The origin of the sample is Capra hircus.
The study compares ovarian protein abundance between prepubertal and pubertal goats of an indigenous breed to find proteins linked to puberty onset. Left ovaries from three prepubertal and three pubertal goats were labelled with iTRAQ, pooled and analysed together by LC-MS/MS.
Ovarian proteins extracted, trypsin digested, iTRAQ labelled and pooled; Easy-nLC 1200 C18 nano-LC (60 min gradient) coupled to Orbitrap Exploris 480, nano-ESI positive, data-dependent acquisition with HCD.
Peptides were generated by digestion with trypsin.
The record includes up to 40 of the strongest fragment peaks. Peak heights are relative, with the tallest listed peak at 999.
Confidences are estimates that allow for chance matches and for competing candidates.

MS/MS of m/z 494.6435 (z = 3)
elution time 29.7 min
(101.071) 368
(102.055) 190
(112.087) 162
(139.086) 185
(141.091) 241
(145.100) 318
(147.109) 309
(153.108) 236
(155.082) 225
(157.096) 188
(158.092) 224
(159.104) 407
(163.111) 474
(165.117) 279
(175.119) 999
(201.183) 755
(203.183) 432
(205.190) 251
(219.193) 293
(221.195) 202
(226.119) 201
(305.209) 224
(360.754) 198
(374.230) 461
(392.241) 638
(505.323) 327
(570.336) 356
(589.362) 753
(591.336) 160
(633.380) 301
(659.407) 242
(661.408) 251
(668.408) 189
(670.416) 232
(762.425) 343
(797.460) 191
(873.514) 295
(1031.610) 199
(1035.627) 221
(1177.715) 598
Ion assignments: 101.071 is Imm-Q | 102.055 is Imm-E | 112.087 is Imm-R-NH3 | 158.092 is y1-NH3 | 175.119 is y1 | 305.209 is tag ion | 360.754 is y3++ | 392.241 is b1 | 505.323 is b2 | 633.380 is b3 | 762.425 is b4
Interpretation: [iTRAQ8plex]-SLQELK[iTRAQ8plex]R [very strong]
PTMs: an iTRAQ 8-plex tag on the N-terminus and an iTRAQ 8-plex tag on K6 | Chemical formula: C51[13C]14H116N18[15N]2O18 | Mass error: -6.7 ppm | Explained intensity: 30% | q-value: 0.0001 | Organism: Capra hircus | Neutral mass: 1480.909 Da | Order not fixed by the main ion series: L5-K6